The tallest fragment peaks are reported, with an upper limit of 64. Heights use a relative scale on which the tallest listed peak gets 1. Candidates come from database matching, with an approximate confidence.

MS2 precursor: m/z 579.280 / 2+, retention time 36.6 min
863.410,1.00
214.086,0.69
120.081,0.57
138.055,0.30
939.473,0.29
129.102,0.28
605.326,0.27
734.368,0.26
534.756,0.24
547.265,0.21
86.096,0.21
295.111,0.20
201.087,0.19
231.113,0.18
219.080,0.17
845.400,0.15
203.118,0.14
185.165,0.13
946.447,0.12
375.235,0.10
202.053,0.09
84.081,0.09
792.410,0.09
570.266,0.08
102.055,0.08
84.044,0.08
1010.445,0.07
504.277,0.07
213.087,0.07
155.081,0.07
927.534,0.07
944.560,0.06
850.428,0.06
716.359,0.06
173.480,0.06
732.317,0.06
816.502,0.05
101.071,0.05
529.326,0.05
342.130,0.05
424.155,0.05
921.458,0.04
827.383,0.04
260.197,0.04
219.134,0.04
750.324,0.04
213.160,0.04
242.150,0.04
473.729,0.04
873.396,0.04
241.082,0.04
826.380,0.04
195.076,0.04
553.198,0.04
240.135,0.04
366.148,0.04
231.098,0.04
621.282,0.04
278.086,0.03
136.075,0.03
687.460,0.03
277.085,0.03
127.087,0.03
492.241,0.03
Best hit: AM(ox)FSKTGSLEA, very strong, 99%
Modified residues: oxidation on M2 | Monoisotopic mass: 1156.5434 Da | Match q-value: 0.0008 | Protein match: Proteasome activator complex subunit 4 (PSME4, Q14997) | Position in protein: 407-417 | Neutral mass: 1156.545 Da | Residues the ladder does not order: A1-M2, S4-S8, L9-E10
Matched peaks: 792.410 [y8], 219.080 [b2], 366.148 [b3], 826.380 [b8], 534.756 [b10++], 201.087 [y2-H2O], 155.081 [b2-CH4SO], 921.458 [b9-H2O], 84.044 [Imm-E-H2O], 84.081 [Imm-K-NH3], 86.096 [Imm-L/I], 102.055 [Imm-E], 120.081 [Imm-F]
Probably mixed in: FM(ox)EETERSL [z=2] - 219.134 [y2], 295.111 [b2], 375.235 [y3], 424.155 [b3], 504.277 [y4], 553.198 [b4], 605.326 [y5], 734.368 [y6], 863.410 [y7], 1010.445 [y8]

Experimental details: The sample was taken from Homo sapiens. Experimental condition: run type: fraction series; strain: SK-N-MC expressing HLA-A*02:01; material: cells; health: Ewing sarcoma; treatment: interferon gamma; dose: 100 IU/mL; time: 24 h; extract: HLA class I peptides (bb7.2 immunoprecipitation); fraction: 6. A protease was not used on the sample before the peptides were measured. Spectra were recorded on Orbitrap Fusion using HCD fragmentation.